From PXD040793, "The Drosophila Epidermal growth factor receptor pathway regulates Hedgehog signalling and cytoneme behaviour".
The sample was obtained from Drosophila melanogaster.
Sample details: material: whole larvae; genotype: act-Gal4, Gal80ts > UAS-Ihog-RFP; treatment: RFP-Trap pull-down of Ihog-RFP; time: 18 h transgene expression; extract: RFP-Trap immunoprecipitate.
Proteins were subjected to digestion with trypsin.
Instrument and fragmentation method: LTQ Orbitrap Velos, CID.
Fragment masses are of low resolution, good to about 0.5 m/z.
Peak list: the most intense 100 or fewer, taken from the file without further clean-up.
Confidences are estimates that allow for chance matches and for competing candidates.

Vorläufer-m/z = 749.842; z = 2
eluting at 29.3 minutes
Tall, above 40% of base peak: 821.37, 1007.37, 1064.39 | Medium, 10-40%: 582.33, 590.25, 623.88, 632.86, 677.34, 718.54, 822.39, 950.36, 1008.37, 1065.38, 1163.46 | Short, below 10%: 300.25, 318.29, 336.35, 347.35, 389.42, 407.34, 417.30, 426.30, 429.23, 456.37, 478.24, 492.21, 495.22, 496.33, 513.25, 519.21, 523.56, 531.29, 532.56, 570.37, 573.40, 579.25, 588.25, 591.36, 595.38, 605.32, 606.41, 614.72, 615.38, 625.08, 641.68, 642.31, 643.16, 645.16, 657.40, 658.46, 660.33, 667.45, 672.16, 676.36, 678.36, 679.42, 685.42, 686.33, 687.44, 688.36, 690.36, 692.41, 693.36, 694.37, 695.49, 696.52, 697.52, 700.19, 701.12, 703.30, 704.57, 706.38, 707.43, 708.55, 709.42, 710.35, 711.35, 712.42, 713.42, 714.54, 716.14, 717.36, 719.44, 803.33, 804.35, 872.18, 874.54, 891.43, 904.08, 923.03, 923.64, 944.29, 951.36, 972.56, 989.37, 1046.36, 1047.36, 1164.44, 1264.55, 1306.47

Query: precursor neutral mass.
The m/z less the proton mass (1.00728), all multiplied by 2, is 1497.669 Da.

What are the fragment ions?
y4 = 519.21, y5 +A = 590.25, y6 +S = 677.34, y8 +SG = 821.37, y9 +E = 950.36, y10 +G = 1007.37, y11 +G = 1064.39, y12 +V = 1163.46, y12^2 = 582.33, y13 +T = 1264.55, y13^2 = 632.86, y7-17 = 717.36, y8-18 = 803.33, y10-18 = 989.37, y11-18 = 1046.36, y13-18^2 = 623.88, b10-18 = 891.43, y5 iso1 = 591.36, y9 iso1 = 951.36, y10 iso1 = 1008.37, y11 iso1 = 1065.38, y12 iso1 = 1164.44

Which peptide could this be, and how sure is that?
FSTVGGESGSAD[+57.0215]TAR
Reliability: strong
Could also be: n/a

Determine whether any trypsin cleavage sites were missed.
Count: 0.

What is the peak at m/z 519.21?
Assignment for m/z 519.21: y4, i.e. the last 4 residues (DTAR), charge 1+.

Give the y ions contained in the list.
y4, y5, y6, y8, y9, y10, y11, y12 and y13.

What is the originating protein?
Catalase (Cat, P17336), residues 111 to 125.